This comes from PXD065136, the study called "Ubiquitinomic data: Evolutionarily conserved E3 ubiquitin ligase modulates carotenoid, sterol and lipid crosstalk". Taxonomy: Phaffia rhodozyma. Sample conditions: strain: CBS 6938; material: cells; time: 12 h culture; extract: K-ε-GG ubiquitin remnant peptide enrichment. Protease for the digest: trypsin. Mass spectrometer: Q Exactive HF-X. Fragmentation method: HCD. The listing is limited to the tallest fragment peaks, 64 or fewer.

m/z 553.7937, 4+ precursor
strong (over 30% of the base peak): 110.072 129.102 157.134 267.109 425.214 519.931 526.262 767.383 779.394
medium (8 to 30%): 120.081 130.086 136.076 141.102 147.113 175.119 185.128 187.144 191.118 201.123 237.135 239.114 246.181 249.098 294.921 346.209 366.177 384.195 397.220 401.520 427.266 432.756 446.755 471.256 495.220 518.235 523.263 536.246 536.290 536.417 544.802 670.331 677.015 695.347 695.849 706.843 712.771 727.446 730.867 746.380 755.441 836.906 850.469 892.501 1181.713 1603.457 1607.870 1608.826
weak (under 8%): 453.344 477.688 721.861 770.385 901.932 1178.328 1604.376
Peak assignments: imm(H) (110.072), a2 (157.134), y1-H2O (129.102), y13++ (779.394), y13+++ (519.931), y1 (147.113), imm(Y) (136.076), internal K(gg)LD (471.256), y11++ iso1 (695.849), y12++ (730.867), b3 (427.266), y11++ (695.347), y14++ (836.906), y3 (346.209), y1-NH3 (130.086), b2 (185.128), y13-H2O++ (770.385), y12-H2O++ (721.861)
ID: AIK(gg)LDPAYRPPTEYHAQK
Estimated probability: 90%
Runners-up: n/a
Monoisotopic mass: 2211.1437 Da; Precursor error: +0.9 ppm; Share of listed intensity explained: 36%; Bonds covered: 8 of 17; Stretches of unproven order: A1-I2, Y8-H15, A16-Q17
Looks chimeric with: ISRPTSLHPFNAYR (3+), giving y1 (175.119), b2 (201.123), y4 (523.263), y5 (670.331), b7 (755.441), y6 (767.383), b8 (892.501)